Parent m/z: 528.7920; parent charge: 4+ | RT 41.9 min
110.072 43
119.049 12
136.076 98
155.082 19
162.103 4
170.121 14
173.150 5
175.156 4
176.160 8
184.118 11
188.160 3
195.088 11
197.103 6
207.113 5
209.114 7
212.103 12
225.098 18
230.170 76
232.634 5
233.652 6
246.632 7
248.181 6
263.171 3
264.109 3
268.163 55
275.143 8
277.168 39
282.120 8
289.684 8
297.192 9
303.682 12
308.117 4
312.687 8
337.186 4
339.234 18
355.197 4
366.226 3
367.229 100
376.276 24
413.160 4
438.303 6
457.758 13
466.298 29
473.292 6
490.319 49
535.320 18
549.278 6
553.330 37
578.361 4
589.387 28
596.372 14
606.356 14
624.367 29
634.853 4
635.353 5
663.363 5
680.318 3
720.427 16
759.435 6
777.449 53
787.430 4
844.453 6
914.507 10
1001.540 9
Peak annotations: 376.28: y1 +K[+229.1629] | 490.32: y2 +N | 589.39: y3 +V | 720.43: y4 +M | 777.45: y5 +G | 914.51: y6 +H | 457.76: y6^2+ | 1001.54: y7 +S | 634.85: y10^2+ +PGL | 663.36: y11^2+ +G | 367.23: b1 +[+229.1629]-H | 184.12: b1^2+ | 466.30: b2 +V | 233.65: b2^2+ | 553.33: b3 +S | 277.17: b3^2+ | 624.37: b4 +A | 312.69: b4^2+ | 787.43: b5 +Y | 844.45: b6 +G | 473.29: y2-NH3 | 535.32: b3-H2O | 268.16: b3-H2O^2+ | 606.36: b4-H2O | 303.68: b4-H2O^2+ | 339.23: a1 | 438.30: a2 | 596.37: a4 | 759.44: a5 | 155.08: internal GP | 195.09: internal HG | 197.10: internal SH-CO | 212.10: internal GPG | 225.10: internal SH | 264.11: internal SHG-H2O | 282.12: internal SHG | 355.20: internal PGLS | 413.16: internal SHGM | 549.28: internal PGLSHG | 110.07: imm. H | 136.08: imm. Y | 230.17: tag ion | 635.35: y10^2+ 13C
Rank 1: [+229.1629]-HVSAYGPGLSHGMVNK[+229.1629]
Conf.: 0.99
PTMs: a TMT 6/10/11-plex tag on the N-terminus and a TMT 6/10/11-plex tag on K16 | Molecular formula: C88[13C]8H152N24[15N]2O25S | Mass error: +1.8 ppm | Backbone bonds with an ion: 13 of 15 | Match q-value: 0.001 | From protein: Filamin-C (FLNC, Q14315) | Species: Homo sapiens | Precursor neutral mass: 2111.139 Da

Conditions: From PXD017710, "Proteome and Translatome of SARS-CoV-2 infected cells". organism=Homo sapiens. Conditions of this sample: run type: fraction series; material: cells; fraction: 8. Protein digestion was performed with trypsin. Acquisition details: instrument Q Exactive HF, fragmentation HCD.